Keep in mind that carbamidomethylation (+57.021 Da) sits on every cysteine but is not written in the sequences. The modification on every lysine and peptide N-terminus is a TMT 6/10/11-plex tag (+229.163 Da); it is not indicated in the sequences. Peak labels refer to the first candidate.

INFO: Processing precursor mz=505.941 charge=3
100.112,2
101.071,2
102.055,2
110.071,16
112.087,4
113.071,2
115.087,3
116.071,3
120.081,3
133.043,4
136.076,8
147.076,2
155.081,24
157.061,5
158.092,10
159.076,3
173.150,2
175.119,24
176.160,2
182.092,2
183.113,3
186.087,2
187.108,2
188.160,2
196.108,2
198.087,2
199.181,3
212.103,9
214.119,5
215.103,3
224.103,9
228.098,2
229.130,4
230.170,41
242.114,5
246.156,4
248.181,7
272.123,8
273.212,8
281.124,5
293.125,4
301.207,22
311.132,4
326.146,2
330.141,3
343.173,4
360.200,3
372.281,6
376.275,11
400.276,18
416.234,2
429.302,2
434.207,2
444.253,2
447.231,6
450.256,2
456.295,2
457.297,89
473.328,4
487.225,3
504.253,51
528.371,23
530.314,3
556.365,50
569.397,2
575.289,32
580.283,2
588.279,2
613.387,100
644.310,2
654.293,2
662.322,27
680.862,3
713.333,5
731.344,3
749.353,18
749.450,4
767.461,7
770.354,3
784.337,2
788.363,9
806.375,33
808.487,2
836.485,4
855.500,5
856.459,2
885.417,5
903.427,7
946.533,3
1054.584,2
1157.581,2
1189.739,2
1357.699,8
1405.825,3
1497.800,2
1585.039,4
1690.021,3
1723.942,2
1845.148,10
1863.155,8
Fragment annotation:
| m/z | ion |
|---|---|
| 175.12 | y1 |
| 246.16 | y2 |
| 360.20 | y3 |
| 447.23 | y4 |
| 504.25 | y5 |
| 575.29 | y6 |
| 662.32 | y7 |
| 749.35 | y8 |
| 806.38 | y9 |
| 903.43 | y10 |
| 301.21 | b1 |
| 400.28 | b2 |
| 457.30 | b3 |
| 556.37 | b4 |
| 613.39 | b5 |
| 767.46 | b7 |
| 158.09 | y1-NH3 |
| 229.13 | y2-NH3 |
| 343.17 | y3-NH3 |
| 487.23 | y5-NH3 |
| 644.31 | y7-H2O |
| 731.34 | y8-H2O |
| 788.36 | y9-H2O |
| 885.42 | y10-H2O |
| 749.45 | b7-H2O |
| 836.49 | b8-H2O |
| 273.21 | a1 |
| 372.28 | a2 |
| 429.30 | a3 |
| 528.37 | a4 |
| 155.08 | GP internal |
| 159.08 | SA internal |
| 186.09 | NA internal |
| 212.10 | GPG internal |
| 214.12 | GVG internal |
| 224.10 | PGS-H2O internal |
| 242.11 | PGS internal |
| 330.14 | AGSN internal |
| 112.09 | Imm-R-NH3 |
| 230.17 | tag ion |
Hits:
#1 AVGVGPGSSAGSNAR, almost certain
Monoisotopic mass: 1514.8004 Da | Matched intensity: 77% | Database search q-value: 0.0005 | Measured neutral mass: 1514.801 Da

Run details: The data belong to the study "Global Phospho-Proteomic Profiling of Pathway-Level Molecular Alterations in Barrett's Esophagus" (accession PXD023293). The sample was obtained from Homo sapiens. Conditions of this sample: material: esophageal biopsy; multiplexed: Barrett's esophagus, paired adjacent normal and non-Barrett's control biopsies. The digesting enzyme was trypsin. Analysis was carried out on Q Exactive HF-X. Processing: isotope clusters collapsed and converted to charge 1; other peaks left as measured.